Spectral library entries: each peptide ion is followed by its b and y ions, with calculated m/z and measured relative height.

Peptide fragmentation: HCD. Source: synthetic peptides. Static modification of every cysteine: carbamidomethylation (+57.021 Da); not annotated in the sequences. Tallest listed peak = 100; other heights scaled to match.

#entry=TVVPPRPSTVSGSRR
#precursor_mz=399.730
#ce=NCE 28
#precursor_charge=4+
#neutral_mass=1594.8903
mz | height | Ion
:--- | :--- | :---
175.12 | 3 | y_1
201.12 | 19 | b_2
368.21 | 1 | y_10^3
400.56 | 8 | y_11^3
432.91 | 100 | y_12^3
465.93 | 95 | y_13^3
473.76 | 2 | y_9^2
475.27 | 1 | y_4
498.95 | 2 | y_14^3
562.31 | 3 | y_5
600.33 | 10 | y_11^2
648.86 | 7 | y_12^2

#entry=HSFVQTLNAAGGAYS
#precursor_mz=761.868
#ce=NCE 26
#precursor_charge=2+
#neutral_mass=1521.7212
mz | height | Ion
:--- | :--- | :---
225.10 | 6 | b_2
269.11 | 91 | y_2
340.15 | 5 | y_3
372.17 | 5 | b_3
397.17 | 4 | y_4
407.22 | 4 | b_7^2
454.19 | 16 | y_5
464.24 | 18 | b_8^2
471.24 | 17 | b_4
499.76 | 88 | b_9^2
525.23 | 11 | y_6
535.27 | 54 | b_10^2
563.79 | 53 | b_11^2
592.30 | 100 | b_12^2
596.27 | 7 | y_7
599.29 | 26 | b_5
627.81 | 28 | b_13^2
700.34 | 15 | b_6
709.35 | 4 | b_14^2
710.31 | 9 | y_8
813.43 | 27 | b_7
924.44 | 3 | y_10
927.47 | 19 | b_8
998.51 | 38 | b_9
1069.54 | 48 | b_10
1126.56 | 17 | b_11
1183.59 | 23 | b_12
1254.62 | 89 | b_13

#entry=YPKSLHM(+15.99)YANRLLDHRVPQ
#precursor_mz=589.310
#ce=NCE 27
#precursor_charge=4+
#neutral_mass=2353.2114
mz | height | Ion
:--- | :--- | :---
147.08 | 2 | y_1
261.12 | 2 | b_2
363.70 | 4 | b_6^2
437.22 | 3 | b_7^2
543.62 | 3 | y_13^3
589.30 | 100 | y_14^3
636.36 | 6 | y_5
656.01 | 4 | y_16^3
659.87 | 2 | y_11^2
698.71 | 8 | y_17^3
726.39 | 1 | b_6
731.06 | 13 | y_18^3
741.40 | 5 | y_12^2
814.92 | 3 | y_13^2

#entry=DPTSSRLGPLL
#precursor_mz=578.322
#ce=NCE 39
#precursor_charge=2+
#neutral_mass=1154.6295
mz | height | Ion
:--- | :--- | :---
132.10 | 20 | y_1
213.09 | 38 | b_2
245.19 | 6 | y_2
314.13 | 21 | b_3
322.65 | 3 | b_6^2
342.24 | 15 | y_3
379.20 | 1 | b_7^2
399.26 | 8 | y_4
401.17 | 2 | b_4
407.71 | 7 | b_8^2
456.23 | 4 | b_9^2
512.34 | 2 | y_5
520.81 | 2 | y_10^2
644.30 | 8 | b_6
668.45 | 8 | y_6
755.48 | 42 | y_7
757.38 | 2 | b_7
814.41 | 30 | b_8
842.51 | 100 | y_8
943.56 | 82 | y_9
1024.54 | 3 | b_10
1040.61 | 2 | y_10

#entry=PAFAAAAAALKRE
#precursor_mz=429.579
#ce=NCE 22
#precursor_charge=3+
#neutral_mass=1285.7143
mz | height | Ion
:--- | :--- | :---
169.10 | 27 | b_2
273.17 | 2 | y_4^2
304.16 | 2 | y_2
308.69 | 4 | y_5^2
316.17 | 6 | b_3
344.21 | 5 | y_6^2
379.73 | 5 | y_7^2
387.20 | 3 | b_4
415.25 | 5 | y_8^2
432.26 | 7 | y_3
450.77 | 16 | y_9^2
458.24 | 4 | b_5
486.29 | 26 | y_10^2
529.28 | 7 | b_6
545.34 | 7 | y_4
559.82 | 100 | y_11^2
595.34 | 58 | y_12^2
600.31 | 6 | b_7
616.38 | 10 | y_5
671.35 | 3 | b_8
687.41 | 7 | y_6
742.39 | 1 | b_9
758.45 | 4 | y_7
829.49 | 2 | y_8
900.53 | 2 | y_9

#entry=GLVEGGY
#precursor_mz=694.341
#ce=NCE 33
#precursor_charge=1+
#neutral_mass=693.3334
mz | height | Ion
:--- | :--- | :---
171.11 | 49 | b_2
182.08 | 55 | y_1
239.10 | 53 | y_2
270.18 | 100 | b_3
296.12 | 29 | y_3
399.22 | 25 | b_4
425.17 | 50 | y_4
456.25 | 14 | b_5
524.24 | 25 | y_5

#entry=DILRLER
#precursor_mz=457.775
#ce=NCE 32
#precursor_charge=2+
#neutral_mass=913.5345
mz | height | Ion
:--- | :--- | :---
175.12 | 34 | y_1
229.12 | 13 | b_2
287.18 | 2 | y_4^2
304.16 | 4 | y_2
342.20 | 1 | b_3
343.72 | 7 | y_5^2
400.26 | 100 | y_6^2
417.25 | 12 | y_3
498.30 | 6 | b_4
611.39 | 3 | b_5
686.43 | 1 | y_5
740.43 | 16 | b_6

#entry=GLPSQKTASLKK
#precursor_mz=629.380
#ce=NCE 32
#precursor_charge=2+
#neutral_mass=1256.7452
mz | height | Ion
:--- | :--- | :---
147.11 | 11 | y_1
171.11 | 4 | b_2
275.21 | 7 | y_2
355.20 | 2 | b_4
452.28 | 2 | y_8^2
475.32 | 3 | y_4
492.28 | 1 | b_10^2
495.80 | 10 | y_9^2
544.33 | 100 | y_10^2
546.36 | 4 | y_5
600.87 | 2 | y_11^2
611.35 | 2 | b_6
647.41 | 13 | y_6
775.50 | 12 | y_7
903.56 | 7 | y_8
983.55 | 2 | b_10
990.59 | 15 | y_9
1087.65 | 20 | y_10

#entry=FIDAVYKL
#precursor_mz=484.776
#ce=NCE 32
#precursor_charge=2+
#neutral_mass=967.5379
mz | height | Ion
:--- | :--- | :---
132.10 | 7 | y_1
260.20 | 88 | y_2
261.16 | 28 | b_2
376.19 | 26 | b_3
419.23 | 3 | b_7^2
423.26 | 67 | y_3
447.22 | 10 | b_4
522.33 | 16 | y_4
546.29 | 2 | b_5
593.37 | 21 | y_5
708.39 | 100 | y_6
821.48 | 19 | y_7

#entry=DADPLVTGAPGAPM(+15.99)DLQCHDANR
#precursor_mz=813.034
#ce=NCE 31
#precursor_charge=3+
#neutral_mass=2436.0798
mz | height | Ion
:--- | :--- | :---
175.12 | 10 | y_1
187.07 | 12 | b_2
289.16 | 4 | y_2
302.10 | 16 | b_3
360.20 | 19 | y_3
399.15 | 24 | b_4
475.23 | 12 | y_4
512.24 | 18 | b_5
611.30 | 21 | b_6
612.28 | 15 | y_5
686.79 | 59 | y_11^2
712.35 | 8 | b_7
722.31 | 9 | y_12^2
772.32 | 15 | y_6
799.35 | 100 | y_14^2
834.86 | 5 | y_15^2
840.41 | 7 | b_9
863.38 | 12 | y_16^2
900.37 | 14 | y_7
913.90 | 19 | y_17^2
963.43 | 9 | y_18^2
1013.46 | 16 | y_8
1068.50 | 4 | y_20^2
1128.49 | 10 | y_9
1372.57 | 26 | y_11
1597.68 | 4 | y_14